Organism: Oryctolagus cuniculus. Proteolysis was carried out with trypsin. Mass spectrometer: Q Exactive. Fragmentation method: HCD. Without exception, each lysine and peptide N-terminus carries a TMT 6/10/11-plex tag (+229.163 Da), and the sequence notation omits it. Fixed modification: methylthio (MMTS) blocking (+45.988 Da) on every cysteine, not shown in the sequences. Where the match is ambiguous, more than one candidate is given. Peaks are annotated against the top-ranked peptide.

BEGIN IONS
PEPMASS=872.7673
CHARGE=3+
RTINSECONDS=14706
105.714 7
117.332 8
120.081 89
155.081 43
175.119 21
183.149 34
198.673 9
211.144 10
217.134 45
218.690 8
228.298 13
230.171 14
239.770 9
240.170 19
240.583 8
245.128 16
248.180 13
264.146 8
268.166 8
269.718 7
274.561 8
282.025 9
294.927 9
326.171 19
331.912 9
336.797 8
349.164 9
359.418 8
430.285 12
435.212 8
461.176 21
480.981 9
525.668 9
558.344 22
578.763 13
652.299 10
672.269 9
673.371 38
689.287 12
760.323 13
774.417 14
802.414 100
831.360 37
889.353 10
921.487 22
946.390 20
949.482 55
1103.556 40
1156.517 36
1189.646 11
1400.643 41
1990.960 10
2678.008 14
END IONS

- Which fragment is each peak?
  175.119 [y1 +R]; 461.176 [y3 +CH]; 689.287 [y5 +VE]; 760.323 [y6 +A]; 831.360 [y7 +A]; 946.390 [y8 +D]; 1156.517 [y10 +PL]; 578.763 [y10^2+]; 652.299 [y11^2+ +F]; 1400.643 [y12 +P]; 430.285 [b2 +SL]; 558.344 [b3 +Q]; 673.371 [b4 +D]; 802.414 [b5 +E]; 949.482 [b6 +F]; 1103.556 [b8 +PG]; 774.417 [a5]; 921.487 [a6]; 155.081 [internal-PG]; 183.149 [internal-IP-CO]; 211.144 [internal-IP]; 217.134 [internal-FP-CO]; 245.128 [internal-FP]; 268.166 [internal-PGI]; 326.171 [internal-PLD]; 120.081 [Imm-F]; 230.171 [cleaved tag]

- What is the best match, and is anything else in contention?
  SLQDEFPGIPFPLDAAVECHR (prob. 0.99)

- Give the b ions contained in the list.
  b2, b3, b4, b5, b6 and b8.